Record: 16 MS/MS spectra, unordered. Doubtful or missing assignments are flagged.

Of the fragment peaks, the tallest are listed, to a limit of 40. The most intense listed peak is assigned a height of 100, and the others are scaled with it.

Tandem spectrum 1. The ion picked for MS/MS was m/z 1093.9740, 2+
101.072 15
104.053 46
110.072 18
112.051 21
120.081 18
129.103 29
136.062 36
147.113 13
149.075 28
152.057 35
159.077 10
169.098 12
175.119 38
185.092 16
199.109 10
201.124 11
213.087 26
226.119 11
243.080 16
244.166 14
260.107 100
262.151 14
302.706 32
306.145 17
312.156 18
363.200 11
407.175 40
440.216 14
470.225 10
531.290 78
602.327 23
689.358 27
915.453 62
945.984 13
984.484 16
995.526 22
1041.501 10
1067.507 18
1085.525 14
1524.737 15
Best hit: MQFASPDVQTS[+79.9663]PESAPATSR (confidence 0.98)
Ions assigned:
- b2+, 260.107
- y5+, 531.290
- y9+, 915.453
- immonium M, 104.053
- b3+, 407.175
- y1+, 175.119
- y7+, 689.358
- internal PD, 213.087
- y6+, 602.327
- immonium F, 120.081
- internal PDV, 312.156
- internal FAS, 306.145
- y10-H3PO4+, 984.484
- internal SP, 185.092
- b2-NH3+, 243.080
- y15-H3PO4+, 1524.737
- immonium Q, 101.072
- y2+, 262.151
- y11-H3PO4+, 1085.525
- internal PDVQ, 440.216
- internal AP, 169.098
- y3+, 363.200
- internal AS, 159.077

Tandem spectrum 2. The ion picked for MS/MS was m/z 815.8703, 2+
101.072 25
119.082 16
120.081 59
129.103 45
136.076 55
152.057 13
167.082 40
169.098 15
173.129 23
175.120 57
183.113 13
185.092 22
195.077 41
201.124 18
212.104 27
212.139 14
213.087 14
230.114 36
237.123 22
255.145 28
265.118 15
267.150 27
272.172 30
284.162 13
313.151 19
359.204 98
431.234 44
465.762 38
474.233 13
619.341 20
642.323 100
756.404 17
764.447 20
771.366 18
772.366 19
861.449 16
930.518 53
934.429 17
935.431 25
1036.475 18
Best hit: GAPS[+79.9663]PLPS[+79.9663]PHLLER (confidence 0.60)
Ions assigned:
- y1+, 175.120
- y8-H3PO4+, 930.518
- y8-H3PO4++, 465.762
- a2+, 101.072
- y6+, 764.447

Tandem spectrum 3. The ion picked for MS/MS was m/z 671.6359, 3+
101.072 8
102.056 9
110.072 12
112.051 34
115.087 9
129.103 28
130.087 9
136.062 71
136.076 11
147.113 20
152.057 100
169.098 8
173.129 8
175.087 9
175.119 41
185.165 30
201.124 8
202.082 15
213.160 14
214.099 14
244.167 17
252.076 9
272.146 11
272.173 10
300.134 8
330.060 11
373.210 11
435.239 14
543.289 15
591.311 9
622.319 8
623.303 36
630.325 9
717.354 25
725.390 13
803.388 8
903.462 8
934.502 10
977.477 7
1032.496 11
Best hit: GLSGLS[+79.9663]QSNDASVSSPAAER (confidence 0.35); or GLS[+79.9663]GLSQSNDASVSSPAAER (confidence 0.25); or GLSGLSQS[+79.9663]NDASVSSPAAER (confidence 0.20); or GLSGLSQSNDAS[+79.9663]VSSPAAER (confidence 0.10)
The doubt is over which residue is modified.
Ions assigned (top candidate):
- y1+, 175.119
- y7+, 717.354
- y5+, 543.289
- y5++, 272.146
- y6+, 630.325
- immonium E, 102.056
- immonium Q, 101.072
- y9+, 903.462

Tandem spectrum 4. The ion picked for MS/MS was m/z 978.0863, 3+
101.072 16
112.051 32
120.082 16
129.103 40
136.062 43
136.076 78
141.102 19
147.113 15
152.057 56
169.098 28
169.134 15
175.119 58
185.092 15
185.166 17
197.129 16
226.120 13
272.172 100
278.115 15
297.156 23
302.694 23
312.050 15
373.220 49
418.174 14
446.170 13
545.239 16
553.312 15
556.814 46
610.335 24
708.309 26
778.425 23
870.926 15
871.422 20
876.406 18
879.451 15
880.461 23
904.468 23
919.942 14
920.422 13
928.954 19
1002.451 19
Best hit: GGAYNVATTNPAQASSDNLGS[+79.9663]PAGPT[+79.9663]PTR (confidence 0.55)
Ions assigned:
- immonium Y, 136.076
- y1+, 175.119
- y3+, 373.220
- y6+, 708.309
- y6-H3PO4+, 610.335
- internal PAQ, 297.156
- y8-H3PO4+, 778.425
- y10-H3PO4+, 1002.451
- y8+, 876.406
- b6-NH3+, 545.239
- immonium Q, 101.072
- y5-H3PO4+, 553.312
- b5-NH3+, 446.170
- internal PAG, 226.120

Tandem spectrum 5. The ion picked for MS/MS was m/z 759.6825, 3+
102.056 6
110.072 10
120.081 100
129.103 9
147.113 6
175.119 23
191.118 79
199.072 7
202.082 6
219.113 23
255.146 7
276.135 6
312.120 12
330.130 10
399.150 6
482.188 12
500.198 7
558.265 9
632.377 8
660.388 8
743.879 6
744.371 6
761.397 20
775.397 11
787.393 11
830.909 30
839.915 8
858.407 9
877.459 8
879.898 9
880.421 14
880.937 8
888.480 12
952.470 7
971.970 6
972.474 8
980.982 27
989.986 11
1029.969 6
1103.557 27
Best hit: AFGGSVSSGSRT[+79.9663]PENMSVASLR (confidence 0.55); or AFGGSVSSGS[+79.9663]RTPENMSVASLR (confidence 0.30)
The doubt is over which residue is modified.
Ions assigned (top candidate):
- immonium F, 120.081
- a2+, 191.118
- y16-H3PO4++, 830.909
- y10+, 1103.557
- y20-H3PO4++, 980.982
- b2+, 219.113
- y1+, 175.119
- y15-H3PO4++, 787.393
- y16++, 879.898
- y8+, 877.459
- y6+, 632.377
- y19-H3PO4++, 952.470
- immonium E, 102.056
- y20++, 1029.969
- internal GGS, 202.082
- y14-H3PO4++, 743.879
- b3+, 276.135

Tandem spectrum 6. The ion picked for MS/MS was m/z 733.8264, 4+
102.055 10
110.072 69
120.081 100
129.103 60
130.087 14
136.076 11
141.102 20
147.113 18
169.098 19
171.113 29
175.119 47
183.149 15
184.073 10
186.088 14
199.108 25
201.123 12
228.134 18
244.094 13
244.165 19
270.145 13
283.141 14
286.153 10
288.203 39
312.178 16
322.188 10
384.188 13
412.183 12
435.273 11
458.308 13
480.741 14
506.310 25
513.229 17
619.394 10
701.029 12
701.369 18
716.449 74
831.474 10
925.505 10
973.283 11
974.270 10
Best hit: TPANEPPPSHAPEHNS[+79.9663]DQDDPLALFR (confidence 0.50); or TPANEPPPS[+79.9663]HAPEHNSDQDDPLALFR (confidence 0.40)
The doubt is over which residue is modified.
Ions assigned (top candidate):
- immonium F, 120.081
- y6+, 716.449
- immonium H, 110.072
- y1+, 175.119
- a2+, 171.113
- y4+, 506.310
- b2+, 199.108
- internal PA-CO, 141.102
- internal PA, 169.098
- b5+, 513.229
- internal AN, 186.088
- internal PAN, 283.141
- b3+, 270.145
- internal NE, 244.094
- b4+, 384.188
- internal PANE, 412.183
- y3+, 435.273
- immonium E, 102.055
- y2+, 322.188
- y7+, 831.474
- y5+, 619.394

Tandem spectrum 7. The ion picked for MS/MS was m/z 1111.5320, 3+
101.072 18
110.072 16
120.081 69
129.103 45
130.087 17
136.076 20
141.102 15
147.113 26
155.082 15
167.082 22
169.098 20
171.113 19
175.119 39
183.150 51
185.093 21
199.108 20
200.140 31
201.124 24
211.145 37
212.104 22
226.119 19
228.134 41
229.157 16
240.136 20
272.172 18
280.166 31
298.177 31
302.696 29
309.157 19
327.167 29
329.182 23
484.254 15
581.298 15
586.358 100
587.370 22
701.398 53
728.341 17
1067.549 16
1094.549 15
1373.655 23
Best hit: NITPSLGTAPIMSGQNPLS[+79.9663]PTDDDMLPTQLK (confidence 0.30); or NITPS[+79.9663]LGTAPIMSGQNPLSPTDDDMLPTQLK (confidence 0.15); or NITPSLGT[+79.9663]APIMSGQNPLSPTDDDMLPTQLK (confidence 0.05)
The doubt is over which residue is modified.
Ions assigned (top candidate):
- y5+, 586.358
- y1-H2O+, 129.103
- b2+, 228.134
- a2+, 200.140
- internal PSL, 298.177
- internal PSL-H2O, 280.166
- internal PTQ, 327.167
- y1+, 147.113
- b3+, 329.182
- y12+, 1373.655
- internal PTQ-H2O, 309.157
- immonium Q, 101.072
- y1-NH3+, 130.087

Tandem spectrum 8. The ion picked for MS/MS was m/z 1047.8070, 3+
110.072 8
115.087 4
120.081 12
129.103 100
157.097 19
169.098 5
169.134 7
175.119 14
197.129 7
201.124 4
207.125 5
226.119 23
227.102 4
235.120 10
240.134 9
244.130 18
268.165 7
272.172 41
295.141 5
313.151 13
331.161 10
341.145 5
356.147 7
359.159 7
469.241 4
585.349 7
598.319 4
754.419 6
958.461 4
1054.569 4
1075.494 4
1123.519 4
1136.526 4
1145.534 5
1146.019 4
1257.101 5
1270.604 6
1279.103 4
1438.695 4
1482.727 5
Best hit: GVSDKPVAPEEMSPHPDDTPAPLFSTS[+79.9663]PR (confidence 0.75); or GVSDKPVAPEEMSPHPDDTPAPLFS[+79.9663]TSPR (confidence 0.05)
The doubt is over which residue is modified.
Ions assigned (top candidate):
- a2+, 129.103
- y2+, 272.172
- b3-H2O+, 226.119
- b2+, 157.097
- b3+, 244.130
- y1+, 175.119
- immonium F, 120.081
- a4+, 331.161
- b5-H2O++, 235.120
- immonium H, 110.072
- b4+, 359.159
- internal PVA, 268.165
- internal PV-CO, 169.134
- internal PEE, 356.147
- internal PV, 197.129
- b8+, 754.419
- y14-H3PO4+, 1482.727
- b4-H2O+, 341.145
- internal AP, 169.098
- y21-H3PO4++, 1145.534
- y10-H3PO4+, 1054.569
- b5-H2O+, 469.241
- y24-H3PO4++, 1279.103
- internal PE, 227.102

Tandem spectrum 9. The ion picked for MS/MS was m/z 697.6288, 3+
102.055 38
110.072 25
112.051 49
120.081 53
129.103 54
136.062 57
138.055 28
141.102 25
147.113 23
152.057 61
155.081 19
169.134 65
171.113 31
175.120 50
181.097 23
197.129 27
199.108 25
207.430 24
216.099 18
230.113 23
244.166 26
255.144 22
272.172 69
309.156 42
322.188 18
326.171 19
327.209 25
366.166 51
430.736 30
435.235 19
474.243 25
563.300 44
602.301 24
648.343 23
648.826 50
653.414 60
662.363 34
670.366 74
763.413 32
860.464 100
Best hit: TTT[+79.9663]PS[+79.9663]EEPVEPTVQYPR (confidence 0.35); or TT[+79.9663]T[+79.9663]PSEEPVEPTVQYPR (confidence 0.25); or T[+79.9663]TT[+79.9663]PSEEPVEPTVQYPR (confidence 0.10); or TT[+79.9663]TPS[+79.9663]EEPVEPTVQYPR (confidence 0.05)
The doubt is over which residue is modified.
Ions assigned (top candidate):
- y7+, 860.464
- y2+, 272.172
- y1+, 175.120
- y4+, 563.300
- immonium E, 102.055
- y5+, 662.363
- y6+, 763.413
- y7++, 430.736
- y2-NH3+, 255.144
- y3+, 435.235
- internal EPV, 326.171

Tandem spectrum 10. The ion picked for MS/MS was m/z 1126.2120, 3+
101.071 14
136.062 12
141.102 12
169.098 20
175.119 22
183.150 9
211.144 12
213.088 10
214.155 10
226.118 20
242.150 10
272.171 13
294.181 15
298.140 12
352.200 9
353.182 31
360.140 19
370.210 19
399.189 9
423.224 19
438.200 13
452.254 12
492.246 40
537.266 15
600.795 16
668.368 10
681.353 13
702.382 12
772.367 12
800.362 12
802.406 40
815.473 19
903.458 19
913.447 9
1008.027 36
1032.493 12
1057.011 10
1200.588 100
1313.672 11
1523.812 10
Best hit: QIQVQTEPDPQPPVES[+79.9663]PIIPAETPQATTER (confidence 0.90)
Ions assigned:
- y11+, 1200.588
- y7+, 802.406
- y19-H3PO4++, 1008.027
- y6++, 353.182
- y1+, 175.119
- internal PA, 169.098
- internal PQ, 226.118
- b3+, 370.210
- internal PPVE, 423.224
- y8+, 903.458
- y11++, 600.795
- internal PPV, 294.181
- a1+, 101.071
- internal PDPQ, 438.200
- b6-NH3+, 681.353
- y9+, 1032.493
- internal PI, 211.144
- internal PAE, 298.140
- b4-NH3+, 452.254
- internal PA-CO, 141.102
- y12+, 1313.672
- internal PD, 213.088
- y19++, 1057.011
- b2+, 242.150
- y14+, 1523.812
- a2+, 214.155
- internal PAET, 399.189
- b3-H2O+, 352.200
- internal PI-CO, 183.150

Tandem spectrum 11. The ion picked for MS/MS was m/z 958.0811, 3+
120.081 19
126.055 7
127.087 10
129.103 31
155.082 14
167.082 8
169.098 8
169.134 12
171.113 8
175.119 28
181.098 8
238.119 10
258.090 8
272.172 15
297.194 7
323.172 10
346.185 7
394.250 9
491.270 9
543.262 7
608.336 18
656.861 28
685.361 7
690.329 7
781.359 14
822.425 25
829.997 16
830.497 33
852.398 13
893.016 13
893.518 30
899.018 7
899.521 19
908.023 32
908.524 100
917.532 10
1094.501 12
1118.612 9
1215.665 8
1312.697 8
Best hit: MGSITAFGATSNS[+79.9663]PGTAFGNAASNSFGGGR (confidence 0.25); or MGS[+79.9663]ITAFGATSNSPGTAFGNAASNSFGGGR (confidence 0.15); or MGSIT[+79.9663]AFGATSNSPGTAFGNAASNSFGGGR (confidence 0.10)
The doubt is over which residue is modified.
Ions assigned (top candidate):
- y1+, 175.119
- immonium F, 120.081
- y8+, 781.359
- y9+, 852.398
- y12+, 1094.501
- b3-H2O+, 258.090
- b6-H2O+, 543.262
- y4+, 346.185
- b7-H2O+, 690.329

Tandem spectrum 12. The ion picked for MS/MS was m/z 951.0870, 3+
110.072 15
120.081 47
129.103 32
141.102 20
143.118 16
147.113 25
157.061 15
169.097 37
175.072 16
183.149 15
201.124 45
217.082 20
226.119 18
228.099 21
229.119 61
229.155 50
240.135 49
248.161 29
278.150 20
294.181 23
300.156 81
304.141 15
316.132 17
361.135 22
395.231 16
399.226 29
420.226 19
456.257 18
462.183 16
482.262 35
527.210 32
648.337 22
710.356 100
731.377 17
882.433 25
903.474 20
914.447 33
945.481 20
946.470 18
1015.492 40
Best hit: SSADTTPPPQLDTLS[+79.9663]NMTGFPMSFTK (confidence 0.55); or SSADTT[+79.9663]PPPQLDTLSNMTGFPMSFTK (confidence 0.20); or SSADTTPPPQLDT[+79.9663]LSNMTGFPMSFTK (confidence 0.15)
The doubt is over which residue is modified.
Ions assigned (top candidate):
- y6+, 710.356
- internal TTP, 300.156
- immonium F, 120.081
- y9+, 1015.492
- y4+, 482.262
- y8+, 914.447
- y1-H2O+, 129.103
- y2+, 248.161
- y1+, 147.113
- internal PPPQLD, 648.337
- b4+, 361.135
- b3-H2O+, 228.099
- internal PPPQ, 420.226
- internal PMS, 316.132
- y3+, 395.231
- b5+, 462.183
- b2+, 175.072
- b2-H2O+, 157.061

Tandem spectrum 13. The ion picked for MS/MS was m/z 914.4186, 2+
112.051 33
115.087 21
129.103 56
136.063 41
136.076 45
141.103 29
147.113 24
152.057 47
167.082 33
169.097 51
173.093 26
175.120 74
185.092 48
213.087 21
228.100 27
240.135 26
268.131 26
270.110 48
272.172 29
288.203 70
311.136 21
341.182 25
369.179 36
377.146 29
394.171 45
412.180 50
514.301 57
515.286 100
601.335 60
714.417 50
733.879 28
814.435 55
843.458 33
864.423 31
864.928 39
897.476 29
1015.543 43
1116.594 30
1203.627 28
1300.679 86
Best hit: SGTTT[+79.9663]PSTTAELSPEIR (confidence 0.35); or S[+79.9663]GTTTPSTTAELSPEIR (confidence 0.25); or SGT[+79.9663]TTPSTTAELSPEIR (confidence 0.25); or SGTT[+79.9663]TPSTTAELSPEIR (confidence 0.10)
The doubt is over which residue is modified.
Ions assigned (top candidate):
- y12+, 1300.679
- y1+, 175.120
- y2+, 288.203
- y5+, 601.335
- y4+, 514.301
- y6+, 714.417
- y9+, 1015.543
- y7+, 843.458
- y10+, 1116.594
- y8-NH3+, 897.476
- y11+, 1203.627
- b3-H2O+, 228.100

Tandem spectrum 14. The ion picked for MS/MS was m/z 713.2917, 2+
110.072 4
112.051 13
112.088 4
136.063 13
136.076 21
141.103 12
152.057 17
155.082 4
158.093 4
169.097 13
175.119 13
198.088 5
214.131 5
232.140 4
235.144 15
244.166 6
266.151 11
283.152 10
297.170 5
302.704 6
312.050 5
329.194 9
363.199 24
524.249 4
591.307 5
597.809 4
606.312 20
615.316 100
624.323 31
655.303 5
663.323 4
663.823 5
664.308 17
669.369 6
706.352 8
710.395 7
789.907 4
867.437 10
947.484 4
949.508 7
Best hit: RGS[+79.9663]SSLS[+79.9663]IDTSR (confidence 0.40); or RGS[+79.9663]S[+79.9663]SLSIDTSR (confidence 0.20); or RGS[+79.9663]SS[+79.9663]LSIDTSR (confidence 0.20)
The doubt is over which residue is modified.
Ions assigned (top candidate):
- y3+, 363.199
- precursor-H3PO4++, 664.308
- y1+, 175.119
- b3-H3PO4+, 283.152
- y5+, 591.307
- b2+, 214.131
- y9-H3PO4+, 947.484
- y1-NH3+, 158.093
- immonium R-NH3, 112.088

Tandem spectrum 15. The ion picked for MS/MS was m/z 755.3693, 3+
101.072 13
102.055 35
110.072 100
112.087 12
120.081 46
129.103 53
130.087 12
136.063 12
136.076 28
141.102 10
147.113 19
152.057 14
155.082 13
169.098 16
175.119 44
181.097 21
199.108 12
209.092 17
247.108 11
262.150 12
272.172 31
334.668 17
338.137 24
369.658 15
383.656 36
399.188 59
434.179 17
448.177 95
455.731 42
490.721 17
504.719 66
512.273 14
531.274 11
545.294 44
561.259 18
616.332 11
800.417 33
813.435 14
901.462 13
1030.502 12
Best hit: RYS[+79.9663]AAHELLIETPSAPTAEK (confidence 0.99)
Ions assigned:
- immonium H, 110.072
- b7++, 448.177
- b8++, 504.719
- b7-H3PO4++, 399.188
- y1-H2O+, 129.103
- y5+, 545.294
- b8-H3PO4++, 455.731
- b6++, 383.656
- immonium E, 102.055
- y8+, 800.417
- immonium Y, 136.076
- internal TP-H2O, 181.097
- y1+, 147.113
- b9++, 561.259
- b6-H3PO4++, 334.668
- internal AP, 169.098
- b9-H3PO4++, 512.273
- y9+, 901.462
- y1-NH3+, 130.087
- immonium R-NH3, 112.087
- internal TP, 199.108
- y10+, 1030.502
- y6+, 616.332
- internal AP-CO, 141.102

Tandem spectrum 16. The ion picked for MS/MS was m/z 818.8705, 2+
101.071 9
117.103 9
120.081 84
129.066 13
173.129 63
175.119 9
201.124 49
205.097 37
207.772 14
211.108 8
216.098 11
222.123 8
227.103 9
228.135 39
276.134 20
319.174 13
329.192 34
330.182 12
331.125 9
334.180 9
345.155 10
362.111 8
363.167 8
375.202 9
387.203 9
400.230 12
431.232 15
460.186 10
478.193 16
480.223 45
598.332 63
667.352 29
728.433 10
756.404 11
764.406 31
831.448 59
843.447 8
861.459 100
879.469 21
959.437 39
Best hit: SLFGASDPPS[+79.9663]PTAGPR (confidence 0.99)
Ions assigned:
- y9-H3PO4+, 861.459
- immonium F, 120.081
- y6+, 598.332
- a2+, 173.129
- b2+, 201.124
- y9++, 480.223
- y9+, 959.437
- internal FG, 205.097
- y3+, 329.192
- y8-H3PO4+, 764.406
- y7-H3PO4+, 667.352
- internal FGA, 276.134
- y9-H3PO4++, 431.232
- internal GA, 129.066
- b3-H2O+, 330.182
- y4+, 400.230
- internal GAS, 216.098
- b4-H2O+, 387.203
- y1+, 175.119
- internal GASD, 331.125
- internal GA-CO, 101.071
- internal PPS[+79.9663], 362.111
- internal FGAS, 363.167

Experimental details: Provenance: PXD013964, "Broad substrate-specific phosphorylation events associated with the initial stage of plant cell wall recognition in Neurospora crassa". Derived from Neurospora crassa. Protease used: trypsin. Analysis was carried out on Q Exactive.